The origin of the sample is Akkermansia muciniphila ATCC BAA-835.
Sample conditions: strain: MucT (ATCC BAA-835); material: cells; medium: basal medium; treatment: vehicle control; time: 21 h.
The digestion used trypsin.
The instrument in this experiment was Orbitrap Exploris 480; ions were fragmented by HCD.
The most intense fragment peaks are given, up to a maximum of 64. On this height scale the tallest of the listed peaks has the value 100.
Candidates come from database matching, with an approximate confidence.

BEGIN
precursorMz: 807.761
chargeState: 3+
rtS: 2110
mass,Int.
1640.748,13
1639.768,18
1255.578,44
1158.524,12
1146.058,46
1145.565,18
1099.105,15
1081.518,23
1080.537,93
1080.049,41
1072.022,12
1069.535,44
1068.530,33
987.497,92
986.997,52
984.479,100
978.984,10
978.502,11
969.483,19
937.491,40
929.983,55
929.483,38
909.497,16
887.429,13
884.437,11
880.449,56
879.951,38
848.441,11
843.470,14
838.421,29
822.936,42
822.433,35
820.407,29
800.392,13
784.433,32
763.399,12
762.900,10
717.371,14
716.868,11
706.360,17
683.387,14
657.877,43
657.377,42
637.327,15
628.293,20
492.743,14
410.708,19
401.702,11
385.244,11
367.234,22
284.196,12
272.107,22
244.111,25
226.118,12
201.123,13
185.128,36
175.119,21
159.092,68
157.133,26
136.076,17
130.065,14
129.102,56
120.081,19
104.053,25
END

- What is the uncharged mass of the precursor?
  The m/z less the proton mass (1.00728), all multiplied by 3, is 2420.261 Da.

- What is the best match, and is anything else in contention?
  ALVTVGIKPTWPC[+71.0371]PSYGYIER (prob. 90%)

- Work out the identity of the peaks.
  175.119  y1
637.327  y5
800.392  y6
887.429  y7
984.479  y8
492.743  y8++
1158.524  y9
1255.578  y10
628.293  y10++
1639.768  y13
884.437  y14++
969.483  y16++
1069.535  y18++
185.128  b2
284.196  b3
385.244  b4
367.234  b4-H2O
157.133  a2
136.076  immonium Y
159.092  immonium W

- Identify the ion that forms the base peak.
  The peak at m/z 984.479 comes from y8, that is, the last 8 residues (PSYGYIER), charge 1+.

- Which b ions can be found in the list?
  b2, b3 and b4.

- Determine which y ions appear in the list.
  y1, y5, y6, y7, y8, y9, y10, y13, y14, y16 and y18.